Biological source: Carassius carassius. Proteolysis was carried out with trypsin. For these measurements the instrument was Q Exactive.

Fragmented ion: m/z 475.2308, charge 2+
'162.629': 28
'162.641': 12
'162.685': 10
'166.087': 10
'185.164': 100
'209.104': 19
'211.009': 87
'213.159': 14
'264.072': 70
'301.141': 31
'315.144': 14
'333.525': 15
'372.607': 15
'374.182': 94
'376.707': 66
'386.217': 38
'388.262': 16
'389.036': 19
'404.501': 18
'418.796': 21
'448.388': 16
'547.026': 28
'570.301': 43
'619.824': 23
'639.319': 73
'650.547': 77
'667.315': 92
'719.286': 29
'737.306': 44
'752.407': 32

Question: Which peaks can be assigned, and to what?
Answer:
m/z 166.087: y1
m/z 374.182: y3
m/z 570.301: y5
m/z 737.306: y6
m/z 213.159: b2
m/z 639.319: y6-H3PO4
m/z 719.286: y6-H2O
m/z 752.407: y7-H3PO4
m/z 376.707: y7-H3PO4++
m/z 185.164: a2
m/z 209.104: internal HA

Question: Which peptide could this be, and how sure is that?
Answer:
  VLS[+79.9663]PVHAF | confident